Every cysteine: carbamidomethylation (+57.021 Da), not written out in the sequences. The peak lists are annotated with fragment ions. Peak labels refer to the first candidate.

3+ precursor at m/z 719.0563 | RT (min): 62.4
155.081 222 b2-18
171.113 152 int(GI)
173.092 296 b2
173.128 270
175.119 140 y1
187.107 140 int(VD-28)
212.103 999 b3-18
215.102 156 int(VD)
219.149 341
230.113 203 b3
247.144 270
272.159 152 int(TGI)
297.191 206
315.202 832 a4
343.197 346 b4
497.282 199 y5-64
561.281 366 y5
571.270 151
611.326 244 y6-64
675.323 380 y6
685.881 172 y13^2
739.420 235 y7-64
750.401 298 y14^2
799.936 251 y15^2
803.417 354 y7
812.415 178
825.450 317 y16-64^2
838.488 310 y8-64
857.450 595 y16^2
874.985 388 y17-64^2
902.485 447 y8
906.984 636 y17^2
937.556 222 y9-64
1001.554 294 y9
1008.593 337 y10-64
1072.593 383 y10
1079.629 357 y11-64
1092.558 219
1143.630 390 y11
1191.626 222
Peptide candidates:
1. ATGIVDVENLAAVVKNPAAM(ox)R, very high
Modifications: oxidation on M20
Molecular formula: C92H159N27O30S
Intensity explained: 85%
Bond coverage: 15 of 20
Observed mass: 2154.147 Da
Order taken from the database: A1-T2, N9-L10, P17-M20

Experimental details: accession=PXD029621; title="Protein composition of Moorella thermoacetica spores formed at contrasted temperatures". The biological source of the sample is Moorella thermoacetica ATCC 39073. Sample details: strain: ATCC 39073; material: spores; treatment: sporulation at 55 °C; medium: meat liver agar; extract: total spore protein extract. Peptides were produced with trypsin as the protease. Fragmentation by HCD; spectra measured on Exactive Plus.